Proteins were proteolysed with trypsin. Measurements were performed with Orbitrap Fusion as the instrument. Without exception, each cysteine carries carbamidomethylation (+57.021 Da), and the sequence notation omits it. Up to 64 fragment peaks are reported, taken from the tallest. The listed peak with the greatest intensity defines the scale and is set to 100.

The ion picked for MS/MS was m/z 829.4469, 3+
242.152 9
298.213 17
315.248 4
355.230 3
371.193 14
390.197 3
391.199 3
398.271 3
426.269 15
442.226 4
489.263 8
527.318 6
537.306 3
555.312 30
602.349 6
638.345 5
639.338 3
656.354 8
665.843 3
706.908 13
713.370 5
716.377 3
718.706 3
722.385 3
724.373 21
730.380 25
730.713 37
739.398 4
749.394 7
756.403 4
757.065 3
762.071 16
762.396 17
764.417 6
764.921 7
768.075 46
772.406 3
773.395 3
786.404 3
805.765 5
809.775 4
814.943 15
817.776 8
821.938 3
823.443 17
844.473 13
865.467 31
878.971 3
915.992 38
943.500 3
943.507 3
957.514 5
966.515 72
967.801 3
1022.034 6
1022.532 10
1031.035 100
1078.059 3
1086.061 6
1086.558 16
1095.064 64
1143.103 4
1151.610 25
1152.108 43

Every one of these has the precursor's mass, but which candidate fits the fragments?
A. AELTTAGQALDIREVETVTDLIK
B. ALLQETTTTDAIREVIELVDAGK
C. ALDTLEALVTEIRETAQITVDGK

Candidate B, ALLQETTTTDAIREVIELVDAGK.

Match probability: 0.99
Peak annotations:
y4: 390.20
y5: 489.26
y6: 602.35
y8: 844.47
y13 2+: 706.91
y14 2+: 764.42
y15 2+: 814.94
y16 2+: 865.47
y17 2+: 915.99
y18 2+: 966.52
y19 2+: 1031.04
y20 2+: 1095.06
y20 3+: 730.38
y21 2+: 1151.61
y21 3+: 768.08
y22 3+: 805.77
b3: 298.21
b4: 426.27
b5: 555.31
b6: 656.35
b14 2+: 772.41
b15 2+: 821.94
y18-H2O 2+: 957.51
y19-H2O 2+: 1022.03
y19-NH3 2+: 1022.53
y20-H2O 2+: 1086.06
y20-NH3 2+: 1086.56
y21-NH3 2+: 1143.10
b5-H2O: 537.31
b6-H2O: 638.35
b6-NH3: 639.34
b7-H2O: 739.40
a5: 527.32
precursor-H2O 3+: 823.44
internal LLQ: 355.23
internal LQE: 371.19
y20 3+ isotope: 730.71
y14 2+ isotope: 764.92
y21 2+ isotope: 1152.11